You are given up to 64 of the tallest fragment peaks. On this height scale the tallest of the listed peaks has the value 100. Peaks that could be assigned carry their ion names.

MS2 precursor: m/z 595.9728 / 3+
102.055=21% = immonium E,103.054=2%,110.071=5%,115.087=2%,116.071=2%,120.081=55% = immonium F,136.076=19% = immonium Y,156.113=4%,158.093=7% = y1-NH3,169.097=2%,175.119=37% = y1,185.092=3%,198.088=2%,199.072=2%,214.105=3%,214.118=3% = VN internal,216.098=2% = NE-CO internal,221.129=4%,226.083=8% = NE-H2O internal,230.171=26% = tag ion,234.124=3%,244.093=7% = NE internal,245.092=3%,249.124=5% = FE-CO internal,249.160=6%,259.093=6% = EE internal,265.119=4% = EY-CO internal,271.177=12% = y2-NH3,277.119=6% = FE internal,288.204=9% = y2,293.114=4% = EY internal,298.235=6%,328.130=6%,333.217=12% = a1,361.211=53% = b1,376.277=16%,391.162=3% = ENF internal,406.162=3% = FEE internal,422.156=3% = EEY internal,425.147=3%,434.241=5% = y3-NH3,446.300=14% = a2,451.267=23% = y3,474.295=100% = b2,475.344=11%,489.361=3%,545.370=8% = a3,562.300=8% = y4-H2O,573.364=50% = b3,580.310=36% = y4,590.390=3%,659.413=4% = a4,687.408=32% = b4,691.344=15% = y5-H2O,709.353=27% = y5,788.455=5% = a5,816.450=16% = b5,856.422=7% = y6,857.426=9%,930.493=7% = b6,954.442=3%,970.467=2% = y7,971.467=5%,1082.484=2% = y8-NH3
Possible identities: {"(tmt)-MLVNENFEEYLR": 0.99}
Molecular formula: C77[13C]4H125N18[15N]O24S; Precursor error: -0.2 ppm; Backbone bonds with an ion: 11 of 11; From protein: Retinol-binding protein 1 (RBP1, P09455); Residues: 11-22; Protein's organism: Homo sapiens

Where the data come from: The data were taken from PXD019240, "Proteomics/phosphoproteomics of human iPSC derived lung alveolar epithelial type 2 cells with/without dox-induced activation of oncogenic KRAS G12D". Taxonomy: Homo sapiens. Digestion protease: trypsin. Acquisition instrument: Q Exactive HF-X. Processing: isotope clusters collapsed and converted to charge 1; other peaks left as measured.